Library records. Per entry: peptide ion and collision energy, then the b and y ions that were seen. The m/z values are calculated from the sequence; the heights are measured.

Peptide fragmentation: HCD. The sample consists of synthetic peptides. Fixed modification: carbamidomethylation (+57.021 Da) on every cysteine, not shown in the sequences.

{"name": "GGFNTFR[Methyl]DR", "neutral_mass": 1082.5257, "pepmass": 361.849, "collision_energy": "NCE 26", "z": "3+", "mass": [115.0502, 175.1190, 262.1186, 290.1459, 304.1692, 354.6930, 411.7145, 485.2487, 513.7594], "intensity": [70, 90, 20, 10, 30, 170, 999, 500, 70], "assignment": ["b2", "y1", "b3", "y2", "y4++", "y5++", "y6++", "y7++", "y8++"]}

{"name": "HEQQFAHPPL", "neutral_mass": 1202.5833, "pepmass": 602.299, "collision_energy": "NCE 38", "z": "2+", "mass": [132.1019, 229.1547, 267.1088, 326.2074, 395.1674, 439.6988, 463.2664, 488.2252, 523.2260, 670.2944, 741.3315, 878.3904], "intensity": [20, 999, 210, 809, 60, 30, 10, 10, 130, 140, 310, 60], "assignment": ["y1", "y2", "b2", "y3", "b3", "b7++", "y4", "b8++", "b4", "b5", "b6", "b7"]}

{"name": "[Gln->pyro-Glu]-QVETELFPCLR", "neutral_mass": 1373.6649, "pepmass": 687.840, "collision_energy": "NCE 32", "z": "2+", "mass": [175.1190, 211.1077, 288.2030, 340.1503, 441.1980, 448.2337, 545.2864, 570.2406, 683.3246, 692.3549, 805.4389, 934.4815, 1035.5292], "intensity": [80, 70, 20, 90, 160, 20, 999, 160, 50, 559, 390, 140, 50], "assignment": ["y1", "b2", "y2", "b3", "b4", "y3", "y4", "b5", "b6", "y5", "y6", "y7", "y8"]}

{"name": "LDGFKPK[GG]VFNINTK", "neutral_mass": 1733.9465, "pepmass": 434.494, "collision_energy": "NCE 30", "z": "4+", "mass": [147.1128, 229.1183, 238.1474, 248.1605, 286.1397, 362.2034, 368.7030, 433.2082, 475.2875, 561.3031, 573.8190, 587.8326, 589.3304, 630.8404, 651.8801, 658.3559, 725.4142, 736.3988, 753.9250, 811.4385, 835.4672, 999.5622, 1174.6578], "intensity": [330, 509, 70, 470, 130, 999, 30, 30, 500, 30, 50, 210, 370, 50, 150, 30, 40, 280, 30, 60, 70, 50, 30], "assignment": ["y1", "b2", "y4++", "y2", "b3", "y3", "y6++", "b4", "y4", "b5", "b9++", "y9++", "y5", "b10++", "y10++", "b6", "y11++", "y6", "y12++", "y13++", "y7", "b8", "y9"]}

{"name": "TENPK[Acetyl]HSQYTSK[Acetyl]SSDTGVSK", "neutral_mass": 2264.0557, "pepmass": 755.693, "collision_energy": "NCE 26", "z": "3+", "mass": [147.1128, 231.0975, 234.1448, 345.1405, 390.2347, 475.7431, 482.7278, 491.2824, 519.2591, 564.2595, 569.7830, 606.3093, 614.7833, 651.3146, 658.2993, 693.3414, 743.3521, 749.3577, 780.3734, 786.8681, 827.3893, 836.3897, 887.8976, 950.4789, 960.9685, 964.4483, 1016.4664, 1017.9900, 1037.5110, 1127.5116, 1138.5586, 1228.5593, 1301.6219, 1315.5913], "intensity": [20, 609, 190, 180, 80, 170, 80, 160, 200, 180, 150, 140, 180, 90, 20, 370, 100, 30, 999, 60, 130, 30, 20, 290, 859, 150, 20, 979, 549, 160, 320, 100, 100, 60], "assignment": ["y1", "b2", "y2", "b3", "y4", "y9++", "b8++", "y5", "y10++", "b9++", "y11++", "y6", "b10++", "y12++", "b11++", "y7", "b12++", "b6", "y8", "b13++", "y15++", "b7", "b15++", "y9", "y17++", "b8", "b18++", "y18++", "y10", "b9", "y11", "b10", "y12", "b11"]}

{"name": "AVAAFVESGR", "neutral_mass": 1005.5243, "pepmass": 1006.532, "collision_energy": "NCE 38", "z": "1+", "mass": [171.1128, 175.1190, 232.1404, 242.1499, 313.1870, 319.1725, 448.2150, 460.2554, 547.2834, 559.3239, 694.3519, 765.3890, 836.4261], "intensity": [380, 320, 90, 999, 699, 420, 80, 300, 70, 60, 40, 30, 20], "assignment": ["b2", "y1", "y2", "b3", "b4", "y3", "y4", "b5", "y5", "b6", "y6", "y7", "y8"]}

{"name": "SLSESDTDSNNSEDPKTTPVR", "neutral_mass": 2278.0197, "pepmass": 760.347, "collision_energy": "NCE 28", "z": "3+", "mass": [175.1190, 186.1237, 201.1234, 288.1554, 351.2189, 371.2401, 399.7452, 417.1980, 472.2878, 565.2960, 573.3355, 619.2570, 622.3175, 679.3389, 701.4304, 720.3046, 722.8550, 780.3685, 798.4832, 830.8923, 888.4058, 913.5101, 931.9218, 996.4431, 1039.9591, 1042.5527, 1129.5848, 1243.6277, 1357.6707, 1444.7026], "intensity": [70, 10, 420, 140, 10, 220, 250, 40, 100, 40, 150, 20, 50, 80, 20, 20, 310, 270, 999, 320, 330, 80, 609, 130, 500, 40, 50, 30, 20, 20], "assignment": ["y1", "y3++", "b2", "b3", "y6++", "y3", "y7++", "b4", "y4", "y10++", "y5", "b6", "y11++", "y12++", "y6", "b7", "y13++", "y14++", "y7", "y15++", "y16++", "y8", "y17++", "y18++", "y19++", "y9", "y10", "y11", "y12", "y13"]}

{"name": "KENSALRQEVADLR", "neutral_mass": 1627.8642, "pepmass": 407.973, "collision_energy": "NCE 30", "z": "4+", "mass": [175.1190, 237.6372, 265.6321, 288.2030, 372.1878, 400.2247, 403.2299, 459.2198, 464.2540, 474.2671, 493.7725, 528.7753, 530.2569, 550.3146, 573.3355, 578.3094, 585.8331, 702.3781], "intensity": [300, 40, 20, 989, 40, 70, 500, 130, 170, 679, 40, 999, 60, 210, 60, 120, 30, 50], "assignment": ["y1", "y4++", "b5++", "y2", "b3", "b7++", "y3", "b4", "b8++", "y4", "y8++", "b9++", "b5", "y9++", "y5", "b10++", "y10++", "y6"]}

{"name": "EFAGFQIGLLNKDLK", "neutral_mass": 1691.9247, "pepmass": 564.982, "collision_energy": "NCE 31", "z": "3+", "mass": [147.1128, 260.1969, 277.1183, 375.2238, 422.2686, 450.7793, 503.3188, 507.3213, 571.3506, 617.3617, 644.8848, 673.3956, 708.9141, 730.4457, 843.5298, 900.5513, 1013.6354], "intensity": [220, 350, 80, 100, 20, 140, 50, 220, 400, 200, 350, 999, 719, 230, 110, 709, 260], "assignment": ["y1", "y2", "b2", "y3", "y7++", "y8++", "y4", "y9++", "y10++", "y5", "y11++", "y12++", "y13++", "y6", "y7", "y8", "y9"]}

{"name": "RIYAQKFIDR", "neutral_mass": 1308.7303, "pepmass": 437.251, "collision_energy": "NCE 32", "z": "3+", "mass": [175.1190, 270.1924, 275.6528, 290.1459, 339.7003, 403.2299, 433.2558, 454.2610, 504.2929, 550.2984, 632.3515, 678.3933, 760.4464], "intensity": [639, 93, 27, 120, 27, 386, 253, 80, 533, 999, 466, 293, 120], "assignment": ["y1", "b2", "y4++", "y2", "y5++", "y3", "b3", "b7++", "b4", "y4", "b5", "y5", "b6"]}

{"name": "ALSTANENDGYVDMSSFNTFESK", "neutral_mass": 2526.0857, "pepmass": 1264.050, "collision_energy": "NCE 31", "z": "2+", "mass": [147.1128, 185.1284, 234.1448, 272.1605, 363.1874, 373.2082, 444.2453, 510.2558, 558.2882, 611.3035, 687.3308, 725.3464, 801.3737, 872.4149, 916.4007, 959.4469, 973.4221, 1046.4789, 1136.4855, 1177.5194, 1235.5538, 1292.5464, 1350.5808, 1391.6147, 1554.6781, 1611.6996, 1726.7264, 1840.7694, 1969.8120], "intensity": [120, 280, 579, 130, 380, 50, 120, 629, 80, 589, 190, 719, 30, 400, 80, 559, 30, 769, 50, 509, 20, 999, 30, 679, 170, 380, 200, 170, 50], "assignment": ["y1", "b2", "y2", "b3", "y3", "b4", "b5", "y4", "b6", "y5", "b7", "y6", "b8", "y7", "b9", "y8", "b10", "y9", "b11", "y10", "b12", "y11", "b13", "y12", "y13", "y14", "y15", "y16", "y17"]}

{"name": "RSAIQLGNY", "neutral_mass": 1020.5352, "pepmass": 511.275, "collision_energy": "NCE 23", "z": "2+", "mass": [182.0812, 278.6637, 296.1241, 315.1775, 335.2057, 353.1456, 363.7165, 420.7379, 428.2616, 466.2296, 556.3202, 594.2882, 669.4042, 726.4257, 778.4094, 840.4686], "intensity": [452, 190, 297, 24, 226, 190, 119, 59, 333, 190, 999, 95, 738, 666, 131, 761], "assignment": ["y1", "b5++", "y2", "b3", "b6++", "y3", "b7++", "b8++", "b4", "y4", "b5", "y5", "b6", "b7", "y7", "b8"]}

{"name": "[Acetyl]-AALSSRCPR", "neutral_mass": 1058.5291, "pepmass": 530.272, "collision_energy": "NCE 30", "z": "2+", "mass": [175.1190, 185.0921, 272.1717, 298.1761, 381.6874, 385.2082, 432.2024, 438.2294, 473.7480, 628.3413, 762.3676, 788.3719], "intensity": [480, 999, 629, 849, 160, 270, 370, 270, 300, 230, 370, 350], "assignment": ["y1", "b2", "y2", "b3", "y6++", "b4", "y3", "y7++", "y8++", "b6", "y6", "b7"]}

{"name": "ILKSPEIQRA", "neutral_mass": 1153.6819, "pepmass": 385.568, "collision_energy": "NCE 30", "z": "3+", "mass": [227.1754, 244.1530, 246.1561, 270.1812, 334.7025, 355.2704, 357.2007, 374.2146, 400.7167, 442.3024, 464.7642, 487.2987, 521.3062, 616.3413, 668.3978, 713.3940, 800.4261, 928.5211], "intensity": [90, 40, 80, 30, 30, 40, 430, 839, 80, 150, 260, 779, 110, 210, 100, 919, 999, 30], "assignment": ["b2", "y4++", "y2", "b5++", "b6++", "b3", "y6++", "y3", "y7++", "b4", "y8++", "y4", "y9++", "y5", "b6", "y6", "y7", "y8"]}